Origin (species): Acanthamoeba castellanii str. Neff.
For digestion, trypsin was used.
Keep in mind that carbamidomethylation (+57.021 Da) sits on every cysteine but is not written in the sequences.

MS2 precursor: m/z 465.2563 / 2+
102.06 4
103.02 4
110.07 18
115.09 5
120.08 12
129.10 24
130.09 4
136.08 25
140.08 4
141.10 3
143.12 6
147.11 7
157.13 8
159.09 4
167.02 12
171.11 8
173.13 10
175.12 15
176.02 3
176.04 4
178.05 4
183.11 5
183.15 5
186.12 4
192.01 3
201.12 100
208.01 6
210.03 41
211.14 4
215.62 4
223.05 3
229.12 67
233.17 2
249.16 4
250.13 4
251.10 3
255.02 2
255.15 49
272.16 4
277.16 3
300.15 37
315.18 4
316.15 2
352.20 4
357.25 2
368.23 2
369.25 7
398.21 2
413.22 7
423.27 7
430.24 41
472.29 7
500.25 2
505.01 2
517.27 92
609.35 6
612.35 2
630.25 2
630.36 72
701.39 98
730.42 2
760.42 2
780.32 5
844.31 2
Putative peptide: DLALSPTGR
Confidence: secure
Calculated monoisotopic mass: 928.4978 Da; Share of listed intensity explained: 61%; Backbone bonds with an ion: 5 of 8; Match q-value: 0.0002; From protein: GAR domain-containing protein (ACA1_158000, L8HCF8); Taxon: Acanthamoeba castellanii; Order not shown by the fragments: D1-L2, P6-G8
Matched peaks:
175.12,y1
201.12,a2
215.62,y4++
229.12,b2
250.13,y5-H2O++
272.16,a3
300.15,b3
315.18,y3-H2O
413.22,y4-NH3
430.24,y4
517.27,y5
612.35,y6-H2O
630.36,y6
701.39,y7